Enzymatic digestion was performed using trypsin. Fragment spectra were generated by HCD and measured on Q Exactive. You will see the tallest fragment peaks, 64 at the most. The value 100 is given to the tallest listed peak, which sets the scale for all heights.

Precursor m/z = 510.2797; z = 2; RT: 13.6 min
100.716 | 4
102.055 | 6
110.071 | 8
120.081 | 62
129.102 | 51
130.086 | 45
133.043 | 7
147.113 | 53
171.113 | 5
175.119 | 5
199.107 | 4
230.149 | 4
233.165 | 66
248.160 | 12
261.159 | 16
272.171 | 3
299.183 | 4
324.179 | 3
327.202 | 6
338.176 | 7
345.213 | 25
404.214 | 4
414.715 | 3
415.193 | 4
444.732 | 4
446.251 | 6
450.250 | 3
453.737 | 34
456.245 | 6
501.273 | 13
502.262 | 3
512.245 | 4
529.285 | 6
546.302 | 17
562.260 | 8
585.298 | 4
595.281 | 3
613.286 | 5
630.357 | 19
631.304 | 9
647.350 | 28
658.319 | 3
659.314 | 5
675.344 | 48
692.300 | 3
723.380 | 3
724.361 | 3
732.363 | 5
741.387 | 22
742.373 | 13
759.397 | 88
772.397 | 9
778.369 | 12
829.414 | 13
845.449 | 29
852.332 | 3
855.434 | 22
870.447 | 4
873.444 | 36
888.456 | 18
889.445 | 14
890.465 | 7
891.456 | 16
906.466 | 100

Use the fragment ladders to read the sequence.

Converting the precursor at m/z 510.2797 (2+) to neutral mass gives 1018.545 Da.

Start at 19.018 (water plus a proton) and follow the y series from the C-terminus:
y1 147.113: +128.095 = K
y2 248.160: +101.047 = T
y3 345.213: +97.053 = P
y5 630.357: +285.144 = a gap, perhaps E + R, or V + W
y6 759.397: +129.040 = E
y7 906.466: +147.069 = F
MH+ exceeds the last y ion by 113.09, corresponding to L/I

The b ions, taken from the N-terminus, build up from a proton (1.007):
b2 261.159: +260.152 = a gap, perhaps F + L/I
b4 546.302: +285.143 = a gap, perhaps E + R, or V + W
b5 675.344: +129.042 = E
b6 772.397: +97.053 = P
b7 873.444: +101.047 = T
From the last b ion up to MH+ less water: 128.10 = K

The complement of y 630.357 lies 156.10 from b 546.302: R

The assignment is LFEREPTK, and calculation gives its mass as 1018.545 Da. Telling L from I takes more than these masses.

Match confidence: 99%
Fragment annotation: imm E at 102.06, imm F at 120.08, y1-H2O at 129.10, y1-NH3 at 130.09, y1 at 147.11, PT-CO internal at 171.11, PT internal at 199.11, y2-H2O at 230.15, a2 at 233.17, y2 at 248.16, b2 at 261.16, y3-H2O at 327.20, b5++ at 338.18, y3 at 345.21, ERE internal at 415.19, y7-H2O++ at 444.73, y7++ at 453.74, y4-H2O at 456.25, parent-H2O++ at 501.27, EREP internal at 512.25, b4 at 546.30, FERE internal at 562.26, y5 at 630.36, a5 at 647.35, b5-NH3 at 658.32, b5 at 675.34, y6-H2O at 741.39, y6-NH3 at 742.37, y6 at 759.40, b6 at 772.40, a7 at 845.45, b7-H2O at 855.43, b7 at 873.44, y7-H2O at 888.46, y7-NH3 at 889.45, y7 at 906.47